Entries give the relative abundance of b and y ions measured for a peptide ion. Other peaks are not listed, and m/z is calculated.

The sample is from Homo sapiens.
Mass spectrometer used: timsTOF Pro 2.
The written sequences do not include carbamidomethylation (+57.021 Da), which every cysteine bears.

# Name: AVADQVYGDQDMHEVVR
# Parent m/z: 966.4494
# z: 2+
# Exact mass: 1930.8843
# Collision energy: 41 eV
357.177:84 [b(4)]
373.256:63 [y(3)]
485.235:100 [b(5)]
584.304:91 [b(6)]
639.357:62 [y(5)]
747.367:35 [b(7)]
770.398:27 [y(6)]
919.416:67 [b(9)]
1013.483:81 [y(8)]
1047.474:58 [b(10)]
1128.510:65 [y(9)]
1185.532:59 [y(10)]
1348.595:52 [y(11)]
1430.600:52 [b(13)]
1447.663:81 [y(12)]
END

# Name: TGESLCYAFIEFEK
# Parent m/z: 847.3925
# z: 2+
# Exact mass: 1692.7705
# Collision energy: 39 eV
276.155:69 [y(2)]
288.119:85 [b(3)]
375.151:63 [b(4)]
423.224:55 [y(3)]
488.235:33 [b(5)]
552.266:100 [y(4)]
665.350:19 [y(5)]
811.329:40 [b(7)]
812.419:45 [y(6)]
882.366:47 [b(8)]
883.456:42 [y(7)]
1029.435:20 [b(9)]
1046.519:23 [y(8)]
1142.519:7 [b(10)]
1206.550:15 [y(9)]
1319.634:42 [y(10)]
END

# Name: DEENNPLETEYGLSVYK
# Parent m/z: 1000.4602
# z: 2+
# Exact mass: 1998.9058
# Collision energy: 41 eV
245.077:37 [b(2)]
310.176:75 [y(2)]
374.119:56 [b(3)]
409.245:52 [y(3)]
488.162:100 [b(4)]
496.277:93 [y(4)]
602.205:97 [b(5)]
609.361:26 [y(5)]
666.382:52 [y(6)]
699.258:44 [b(6)]
812.342:14 [b(7)]
829.445:41 [y(7)]
941.385:63 [b(8)]
958.488:37 [y(8)]
1042.432:38 [b(9)]
1059.536:82 [y(9)]
1171.475:19 [b(10)]
1188.578:10 [y(10)]
1301.662:28 [y(11)]
1391.560:12 [b(12)]
1398.715:79 [y(12)]
1504.644:20 [b(13)]
1512.758:23 [y(13)]
1626.801:13 [y(14)]
END

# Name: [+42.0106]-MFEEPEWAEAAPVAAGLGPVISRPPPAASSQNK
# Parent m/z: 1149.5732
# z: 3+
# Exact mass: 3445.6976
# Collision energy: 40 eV
450.169:39 [b(3)]
579.212:77 [b(4)]
803.439:8 [y(16)(2+)]
888.492:44 [y(18)(2+)]
959.529:31 [y(20)(2+)]
991.387:34 [b(7)]
1057.589:100 [y(22)(2+)]
1062.424:54 [b(8)]
1093.108:52 [y(23)(2+)]
1191.466:15 [b(9)]
1193.148:65 [y(25)(2+)]
1228.666:16 [y(26)(2+)]
1262.503:7 [b(10)]
1371.683:41 [b(26)(2+)]
1434.754:48 [y(29)(2+)]
END

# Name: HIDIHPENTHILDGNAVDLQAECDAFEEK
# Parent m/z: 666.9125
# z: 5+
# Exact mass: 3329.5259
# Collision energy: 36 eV
251.150:60 [b(2)]
366.177:38 [b(3)]
478.733:73 [b(8)(2+)]
552.266:22 [y(4)]
597.786:42 [b(10)(2+)]
616.320:39 [b(5)]
623.304:29 [y(5)]
654.328:100 [b(11)(2+)]
713.373:24 [b(6)]
738.330:45 [y(6)]
768.384:37 [b(13)(2+)]
889.434:45 [b(16)(2+)]
898.361:19 [y(7)]
956.458:37 [b(8)]
996.482:44 [b(18)(2+)]
1027.404:36 [y(8)]
1057.506:41 [b(9)]
1098.441:27 [y(9)]
END

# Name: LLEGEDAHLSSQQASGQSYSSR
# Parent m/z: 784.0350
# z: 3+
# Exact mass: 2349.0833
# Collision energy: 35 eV
227.175:76 [b(2)]
262.151:67 [y(2)]
349.183:40 [y(3)]
356.218:25 [b(3)]
512.246:50 [y(4)]
535.747:43 [y(10)(2+)]
542.282:40 [b(5)]
599.278:29 [y(5)]
657.309:18 [b(6)]
704.839:61 [b(13)(2+)]
727.337:45 [y(6)]
740.357:17 [b(14)(2+)]
784.358:100 [y(7)]
811.880:32 [y(15)(2+)]
812.384:48 [b(16)(2+)]
847.398:46 [y(16)(2+)]
871.390:15 [y(8)]
876.413:13 [b(17)(2+)]
904.912:71 [y(17)(2+)]
942.428:64 [y(9)]
969.433:56 [y(18)(2+)]
997.944:46 [y(19)(2+)]
1062.465:65 [y(20)(2+)]
1065.521:7 [b(10)]
1070.486:33 [y(10)]
1119.007:42 [y(21)(2+)]
1152.553:26 [b(11)]
1280.612:20 [b(12)]
1623.761:46 [b(16)]
END

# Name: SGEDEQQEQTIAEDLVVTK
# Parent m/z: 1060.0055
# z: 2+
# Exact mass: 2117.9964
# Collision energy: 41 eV
248.160:12 [y(2)]
347.229:35 [y(3)]
646.231:78 [b(6)]
874.488:100 [y(8)]
987.572:58 [y(9)]
END

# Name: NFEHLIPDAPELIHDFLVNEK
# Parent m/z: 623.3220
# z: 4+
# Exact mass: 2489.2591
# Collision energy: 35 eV
262.119:43 [b(2)]
276.155:46 [y(2)]
390.198:39 [y(3)]
391.161:51 [b(3)]
489.267:34 [y(4)]
501.256:54 [y(8)(2+)]
528.220:54 [b(4)]
602.351:31 [y(5)]
614.340:80 [y(10)(2+)]
641.304:100 [b(5)]
727.388:37 [y(12)(2+)]
749.419:69 [y(6)]
754.388:35 [b(6)]
820.420:50 [y(14)(2+)]
864.446:54 [y(7)]
868.946:19 [y(15)(2+)]
966.468:55 [b(8)]
1001.505:37 [y(8)]
1001.507:38 [b(17)(2+)]
1037.505:16 [b(9)]
1114.589:24 [y(9)]
1227.673:28 [y(10)]
1356.716:49 [y(11)]
1453.769:16 [y(12)]
END

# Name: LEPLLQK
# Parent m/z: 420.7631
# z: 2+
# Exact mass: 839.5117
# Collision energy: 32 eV
243.134:100 [b(2)]
275.171:24 [y(2)]
340.187:60 [b(3)]
388.255:36 [y(3)]
453.271:19 [b(4)]
501.340:9 [y(4)]
END

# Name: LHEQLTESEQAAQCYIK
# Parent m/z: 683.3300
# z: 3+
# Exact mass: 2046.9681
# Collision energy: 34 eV
251.150:63 [b(2)]
423.260:38 [y(3)]
508.251:51 [b(4)]
583.291:26 [y(4)]
621.336:44 [b(5)]
633.802:50 [b(11)(2+)]
711.349:100 [y(5)]
782.387:37 [y(6)]
851.426:34 [b(7)]
853.424:50 [y(7)]
938.458:42 [b(8)]
981.482:46 [y(8)]
1195.559:25 [b(10)]
1337.633:50 [b(12)]
END

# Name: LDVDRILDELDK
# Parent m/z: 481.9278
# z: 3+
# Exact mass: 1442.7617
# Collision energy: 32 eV
262.140:100 [y(2)]
375.224:43 [y(3)]
504.266:31 [y(4)]
599.315:27 [b(5)]
608.333:58 [y(10)(2+)]
619.293:34 [y(5)]
665.846:52 [y(11)(2+)]
712.399:30 [b(6)]
732.377:23 [y(6)]
845.461:35 [y(7)]
1069.552:32 [b(9)]
END

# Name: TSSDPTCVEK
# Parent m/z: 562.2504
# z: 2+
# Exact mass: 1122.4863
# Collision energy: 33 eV
375.224:33 [y(3)]
535.254:73 [y(4)]
636.302:18 [y(5)]
733.355:100 [y(6)]
848.382:27 [y(7)]
935.414:24 [y(8)]
END

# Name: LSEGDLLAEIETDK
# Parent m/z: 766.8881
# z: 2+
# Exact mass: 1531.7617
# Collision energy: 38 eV
262.140:38 [y(2)]
363.187:42 [y(3)]
387.187:24 [b(4)]
492.230:6 [y(4)]
502.214:41 [b(5)]
605.314:100 [y(5)]
615.298:38 [b(6)]
728.383:61 [b(7)]
734.357:34 [y(6)]
805.394:35 [y(7)]
918.478:49 [y(8)]
928.462:20 [b(9)]
1031.562:27 [y(9)]
1041.546:24 [b(10)]
1146.589:17 [y(10)]
1203.610:17 [y(11)]
1332.653:31 [y(12)]
1419.685:15 [y(13)]
END